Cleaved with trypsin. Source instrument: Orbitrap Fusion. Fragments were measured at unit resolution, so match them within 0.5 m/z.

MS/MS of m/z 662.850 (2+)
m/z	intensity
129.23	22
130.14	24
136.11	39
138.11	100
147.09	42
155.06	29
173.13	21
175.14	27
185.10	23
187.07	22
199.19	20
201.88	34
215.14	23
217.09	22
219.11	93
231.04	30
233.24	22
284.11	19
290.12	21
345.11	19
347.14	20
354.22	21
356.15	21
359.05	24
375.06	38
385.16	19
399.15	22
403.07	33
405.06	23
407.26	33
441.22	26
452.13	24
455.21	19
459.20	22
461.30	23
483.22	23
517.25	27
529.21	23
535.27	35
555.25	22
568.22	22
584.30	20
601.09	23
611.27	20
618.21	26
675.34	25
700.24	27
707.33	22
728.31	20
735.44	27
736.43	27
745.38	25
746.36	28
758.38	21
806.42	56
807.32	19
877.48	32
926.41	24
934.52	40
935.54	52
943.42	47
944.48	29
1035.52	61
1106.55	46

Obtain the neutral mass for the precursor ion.
1323.685 Da, the result of (m/z minus 1.00728) times 2.

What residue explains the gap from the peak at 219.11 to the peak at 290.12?
A difference of 71.01 is observed; it matches alanine (A), residue mass 71.04.

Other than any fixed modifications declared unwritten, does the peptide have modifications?
The answer is yes: oxidation on M2.

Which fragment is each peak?
147.09 = y1 +K; 407.26 = y3 +FI; 535.27 = y4 +Q; 735.44 = y6 +SL; 806.42 = y7 +A; 877.48 = y8 +A; 934.52 = y9 +G; 1035.52 = y10 +T; 1106.55 = y11 +A; 219.11 = b2 +AM(ox); 290.12 = b3 +A; 517.25 = y4-H2O; 807.32 = y7 iso1

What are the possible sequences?
AM(ox)ATGAASLQFIK (99%)